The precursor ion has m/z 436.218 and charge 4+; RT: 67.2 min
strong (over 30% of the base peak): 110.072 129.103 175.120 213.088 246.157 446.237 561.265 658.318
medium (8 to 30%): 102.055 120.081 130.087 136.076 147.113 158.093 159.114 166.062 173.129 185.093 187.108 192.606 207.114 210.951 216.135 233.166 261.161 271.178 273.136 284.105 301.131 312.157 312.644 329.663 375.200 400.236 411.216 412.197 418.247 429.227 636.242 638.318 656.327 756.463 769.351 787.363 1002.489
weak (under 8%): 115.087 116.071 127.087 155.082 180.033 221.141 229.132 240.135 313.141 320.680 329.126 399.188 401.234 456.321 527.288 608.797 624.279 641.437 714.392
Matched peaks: {"175.120": "y1 +R", "246.157": "y2 +A", "375.200": "y3 +E", "446.237": "y4 +A", "561.265": "y5 +D", "658.318": "y6 +P", "329.663": "y6++", "787.363": "y7 +E", "1002.489": "y9 +SK", "608.797": "y11++ +DV", "429.227": "b3 +KYH", "158.093": "y1-NH3", "229.132": "y2-NH3", "769.351": "y7-H2O", "411.216": "b3-H2O", "412.197": "b3-NH3", "624.279": "b5-NH3", "312.644": "b5-NH3++", "401.234": "a3", "159.114": "int VS-CO", "185.093": "int PD-CO", "187.108": "int VS", "213.088": "int PD", "216.135": "int SK", "273.136": "int YH-CO", "301.131": "int YH", "312.157": "int PDV", "399.188": "int PDVS", "527.288": "int PDVSK", "656.327": "int PDVSKE", "102.055": "immonium E", "110.072": "immonium H", "136.076": "immonium Y"}
What it could be:
1) KYHPDVSKEPDAEAR, probability 0.99
Mods: none | Elemental formula: C75H116N22O26 | Intensity explained: 66% | Residues whose order the peaks leave open: K1-H3, D5-V6, S7-K8

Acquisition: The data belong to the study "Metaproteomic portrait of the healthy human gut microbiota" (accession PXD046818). Recorded for this sample: organism: human gut metagenome; material: feces; clinical group: healthy. Digestion enzyme: trypsin. Which instrument and fragmentation? orbitrap and HCD.